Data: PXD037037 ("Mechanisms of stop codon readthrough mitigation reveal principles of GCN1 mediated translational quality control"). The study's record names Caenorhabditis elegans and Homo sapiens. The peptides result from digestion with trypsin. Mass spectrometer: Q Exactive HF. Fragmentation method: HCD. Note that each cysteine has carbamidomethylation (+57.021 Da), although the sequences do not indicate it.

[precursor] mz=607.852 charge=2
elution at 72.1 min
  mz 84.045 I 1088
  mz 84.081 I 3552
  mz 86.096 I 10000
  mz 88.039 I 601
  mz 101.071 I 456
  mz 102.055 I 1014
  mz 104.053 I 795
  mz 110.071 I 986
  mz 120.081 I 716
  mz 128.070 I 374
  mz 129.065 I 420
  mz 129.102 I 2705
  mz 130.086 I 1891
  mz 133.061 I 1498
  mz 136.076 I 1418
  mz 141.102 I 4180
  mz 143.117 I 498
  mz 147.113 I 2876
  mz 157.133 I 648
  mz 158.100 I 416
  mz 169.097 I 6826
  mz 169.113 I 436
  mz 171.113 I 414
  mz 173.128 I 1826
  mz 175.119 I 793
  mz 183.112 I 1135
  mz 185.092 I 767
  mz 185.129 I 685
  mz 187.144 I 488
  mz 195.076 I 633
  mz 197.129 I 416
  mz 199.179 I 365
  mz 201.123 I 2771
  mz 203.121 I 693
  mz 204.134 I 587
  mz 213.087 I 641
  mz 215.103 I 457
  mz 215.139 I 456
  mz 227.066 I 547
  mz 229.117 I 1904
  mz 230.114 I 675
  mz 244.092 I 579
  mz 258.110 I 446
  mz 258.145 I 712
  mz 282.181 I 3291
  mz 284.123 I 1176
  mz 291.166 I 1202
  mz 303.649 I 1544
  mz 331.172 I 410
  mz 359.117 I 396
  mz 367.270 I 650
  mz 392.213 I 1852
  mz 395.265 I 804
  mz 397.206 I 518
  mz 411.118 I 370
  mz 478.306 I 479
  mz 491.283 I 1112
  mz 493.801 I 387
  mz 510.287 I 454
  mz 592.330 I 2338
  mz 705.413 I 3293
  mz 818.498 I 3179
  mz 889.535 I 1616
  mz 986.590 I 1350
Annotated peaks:
* 147.113 = y1
* 204.134 = y2
* 291.166 = y3
* 392.213 = y4
* 491.283 = y5
* 592.330 = y6
* 705.413 = y7
* 818.498 = y8
* 889.535 = y9
* 986.590 = y10
* 493.801 = y10++
* 229.117 = b2
* 397.206 = b4
* 510.287 = b5
* 129.102 = y1-H2O
* 130.086 = y1-NH3
* 201.123 = a2
* 141.102 = internal PA-CO
* 157.133 = internal AL-CO
* 169.097 = internal PA
* 185.092 = internal DP-CO
* 185.129 = internal AL
* 187.144 = internal LT-CO
* 197.129 = internal LT-H2O
* 213.087 = internal DP
* 215.139 = internal LT
* 282.181 = internal PAL
* 284.123 = internal DPA
* 395.265 = internal PALL
* 84.081 = immonium K-NH3
* 86.096 = immonium L/I
* 88.039 = immonium D
Proposed sequence: IDPALLTVTSGK
Certainty: confident, 99%
Modifications: none; Formula: C54H95N13O18; Monoisotopic mass: 1213.6918 Da; Explained intensity: 74%; Bonds covered: 10 of 11; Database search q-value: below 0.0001; Protein match: Natural cytotoxicity triggering receptor 3 ligand 1 (NCR3LG1, Q68D85); Protein positions: 385-396; Organism: Homo sapiens; Neutral mass: 1213.689 Da; Residues the ladder does not order: I1-D2